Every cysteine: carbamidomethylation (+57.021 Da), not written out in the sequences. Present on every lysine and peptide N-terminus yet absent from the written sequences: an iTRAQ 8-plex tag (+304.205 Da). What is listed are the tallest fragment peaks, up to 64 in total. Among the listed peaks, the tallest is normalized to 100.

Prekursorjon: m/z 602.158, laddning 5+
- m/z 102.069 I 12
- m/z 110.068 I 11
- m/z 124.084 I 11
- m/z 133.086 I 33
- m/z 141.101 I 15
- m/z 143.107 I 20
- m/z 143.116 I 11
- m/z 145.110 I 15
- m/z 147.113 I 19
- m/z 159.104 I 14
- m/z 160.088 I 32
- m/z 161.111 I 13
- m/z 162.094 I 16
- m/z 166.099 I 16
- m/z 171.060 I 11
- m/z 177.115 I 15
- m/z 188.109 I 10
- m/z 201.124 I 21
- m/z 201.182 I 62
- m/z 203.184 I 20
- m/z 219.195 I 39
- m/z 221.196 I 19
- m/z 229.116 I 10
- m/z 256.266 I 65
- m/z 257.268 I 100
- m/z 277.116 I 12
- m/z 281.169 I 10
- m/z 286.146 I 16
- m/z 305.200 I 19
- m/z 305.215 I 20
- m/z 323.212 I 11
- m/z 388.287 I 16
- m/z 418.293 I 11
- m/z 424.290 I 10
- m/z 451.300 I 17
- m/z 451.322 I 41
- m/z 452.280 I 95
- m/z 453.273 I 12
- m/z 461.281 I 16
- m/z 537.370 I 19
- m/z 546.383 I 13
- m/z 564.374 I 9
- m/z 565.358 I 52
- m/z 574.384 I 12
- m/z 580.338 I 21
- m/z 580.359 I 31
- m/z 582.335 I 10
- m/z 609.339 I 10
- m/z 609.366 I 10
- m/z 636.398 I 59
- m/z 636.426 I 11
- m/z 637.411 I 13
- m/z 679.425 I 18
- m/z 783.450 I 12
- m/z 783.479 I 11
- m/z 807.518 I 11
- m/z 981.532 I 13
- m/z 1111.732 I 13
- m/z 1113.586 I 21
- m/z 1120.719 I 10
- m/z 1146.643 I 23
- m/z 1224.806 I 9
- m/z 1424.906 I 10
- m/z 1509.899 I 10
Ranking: {"FLAFESNIGDLASILKVEK": 0.99}
Mods: only the fixed ones | Molecular formula: C118[13C]21H228N31[15N]3O38 | Calculated monoisotopic mass: 3005.7569 Da | Intensity explained: 30% | Bond coverage: 11 of 18 | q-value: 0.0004 | Neutral mass: 3005.754 Da | Order not shown by the fragments: E5-N7, I8-A12, S13-I14
Annotated peaks:
ion	m/z
b1+	452.280
b3+	636.398
b2+	565.358
y1+	451.322
y2+	580.359
b7+	1113.586
a2+	537.370
y3+	679.425
y4+	1111.732
b6-H2O+	981.532
b4+	783.479
a1+	424.290
y7+	1424.906
y5+	1224.806

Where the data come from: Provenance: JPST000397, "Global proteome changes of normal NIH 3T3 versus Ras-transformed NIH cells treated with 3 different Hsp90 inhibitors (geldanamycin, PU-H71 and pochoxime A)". In terms of species, the sample is from Mus musculus. The digestion used trypsin. Source instrument: TripleTOF 5600.